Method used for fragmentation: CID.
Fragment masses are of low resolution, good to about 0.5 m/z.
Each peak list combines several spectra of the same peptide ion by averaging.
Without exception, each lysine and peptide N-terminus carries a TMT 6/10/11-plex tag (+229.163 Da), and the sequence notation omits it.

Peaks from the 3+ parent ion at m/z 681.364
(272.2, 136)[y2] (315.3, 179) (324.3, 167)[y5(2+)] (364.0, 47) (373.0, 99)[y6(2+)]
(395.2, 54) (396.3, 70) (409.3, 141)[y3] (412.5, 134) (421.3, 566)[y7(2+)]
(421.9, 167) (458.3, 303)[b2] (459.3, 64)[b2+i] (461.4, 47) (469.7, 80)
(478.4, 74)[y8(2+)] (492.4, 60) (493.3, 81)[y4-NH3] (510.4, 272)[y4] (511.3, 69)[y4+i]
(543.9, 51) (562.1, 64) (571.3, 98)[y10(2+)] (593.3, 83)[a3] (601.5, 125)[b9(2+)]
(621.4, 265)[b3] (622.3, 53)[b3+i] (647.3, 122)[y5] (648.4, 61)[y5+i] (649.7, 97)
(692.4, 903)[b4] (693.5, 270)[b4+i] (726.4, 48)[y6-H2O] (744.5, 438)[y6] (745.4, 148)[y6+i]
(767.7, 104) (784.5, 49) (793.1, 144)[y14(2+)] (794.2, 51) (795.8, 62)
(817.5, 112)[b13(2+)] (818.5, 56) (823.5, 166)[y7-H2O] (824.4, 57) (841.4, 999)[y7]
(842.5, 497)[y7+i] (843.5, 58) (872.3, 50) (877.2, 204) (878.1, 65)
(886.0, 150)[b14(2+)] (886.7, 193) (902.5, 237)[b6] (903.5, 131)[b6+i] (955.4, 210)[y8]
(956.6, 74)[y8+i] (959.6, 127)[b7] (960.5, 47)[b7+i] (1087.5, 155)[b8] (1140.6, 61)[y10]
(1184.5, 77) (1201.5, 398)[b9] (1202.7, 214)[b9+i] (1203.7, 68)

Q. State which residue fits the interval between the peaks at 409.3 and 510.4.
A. The residue matching the gap of 101.1 is threonine (T), residue mass 101.0.

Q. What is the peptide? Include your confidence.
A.
  IDYAPLGQNPPHTHPR [0.99]

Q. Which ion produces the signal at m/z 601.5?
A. That peak, m/z 601.5, is b9(2+): the first 9 residues (IDYAPLGQN), charge 2+.